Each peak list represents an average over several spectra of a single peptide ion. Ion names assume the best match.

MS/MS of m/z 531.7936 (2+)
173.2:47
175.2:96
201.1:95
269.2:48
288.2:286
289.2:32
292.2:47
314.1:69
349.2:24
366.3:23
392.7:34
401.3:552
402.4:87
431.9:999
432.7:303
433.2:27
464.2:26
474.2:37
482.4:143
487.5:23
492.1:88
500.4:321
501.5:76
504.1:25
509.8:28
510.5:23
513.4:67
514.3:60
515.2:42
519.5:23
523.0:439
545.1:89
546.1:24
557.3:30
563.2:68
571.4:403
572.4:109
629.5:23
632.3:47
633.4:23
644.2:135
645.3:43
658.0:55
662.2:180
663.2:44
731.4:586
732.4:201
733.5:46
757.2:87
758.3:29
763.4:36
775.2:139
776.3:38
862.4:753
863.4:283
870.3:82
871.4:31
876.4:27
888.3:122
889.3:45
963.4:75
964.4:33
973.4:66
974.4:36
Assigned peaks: y(1) (175.2), y(2) (288.2), y(3) (401.3), y(4) (500.4), y(5) (571.4), y(6) (731.4), y(7) (862.4), y(7)++ (431.9), y(8) (963.4), b(2) (201.1), b(4) (492.1), b(5) (563.2), b(6) (662.2), b(7) (775.2), b(8) (888.3), b(3)-H2O (314.1), b(4)-H2O (474.2), b(5)-H2O (545.1), b(6)-H2O (644.2), b(7)-H2O (757.2), b(8)-H2O (870.3), a(2) (173.2), a(4) (464.2), y(8)++ or y(4)-H2O (482.4), p-H2O++ (523.0), y(3) 13C (402.4), y(4) 13C (501.5), b(5)-H2O 13C (546.1), y(5) 13C (572.4), b(6)-H2O 13C (645.3), b(6) 13C (663.2), y(6) 13C (732.4), b(7)-H2O 13C (758.3), b(7) 13C (776.3), y(7) 13C (863.4), b(8)-H2O 13C (871.4), b(8) 13C (889.3), y(8) 13C (964.4)
Top hit: VTMC[Carbamidomethyl]AVLLR
Match confidence: 0.99
Competing matches: -
Mods: carbamidomethylation on C4; Formula: C45H83N13O12S2; Monoisotopic mass: 1061.5726 Da; Cleavages seen: 8 of 8

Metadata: Material from Rattus norvegicus was analysed. Fragmented by CID. Expect fragment mass errors of up to 0.5 m/z.